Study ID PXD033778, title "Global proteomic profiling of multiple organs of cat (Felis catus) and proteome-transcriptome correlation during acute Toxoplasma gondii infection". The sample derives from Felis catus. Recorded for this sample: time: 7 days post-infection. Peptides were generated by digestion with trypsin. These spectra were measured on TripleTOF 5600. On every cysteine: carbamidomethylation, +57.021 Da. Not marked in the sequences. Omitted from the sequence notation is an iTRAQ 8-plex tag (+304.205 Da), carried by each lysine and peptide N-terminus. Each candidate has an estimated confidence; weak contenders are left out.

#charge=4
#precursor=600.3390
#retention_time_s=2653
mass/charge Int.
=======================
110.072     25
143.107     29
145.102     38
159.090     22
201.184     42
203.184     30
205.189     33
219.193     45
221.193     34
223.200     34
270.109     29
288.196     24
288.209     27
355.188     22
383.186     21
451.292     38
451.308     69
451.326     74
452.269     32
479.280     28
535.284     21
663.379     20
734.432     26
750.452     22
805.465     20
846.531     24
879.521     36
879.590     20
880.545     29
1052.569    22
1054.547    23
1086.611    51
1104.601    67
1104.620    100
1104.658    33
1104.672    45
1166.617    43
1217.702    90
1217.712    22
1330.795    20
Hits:
- RVAGSVTELIQAAEAM(+15.99)K (prob. 0.90)
Molecular formula: C89[13C]14H180N28[15N]2O32S
Calculated mass: 2397.3511 Da
Matched intensity: 21%
Bonds covered: 4 of 16
Source protein: Talin 1 (TLN1, A0ABI7X3Y4)
Residues: 2292-2308
Neutral mass: 2397.327 Da
Annotation:
y(1): 451.326
b(8): 1104.620
b(9): 1217.712
b(10): 1330.795
y(4)-CH4SO: 734.432
b(8)-H2O: 1086.611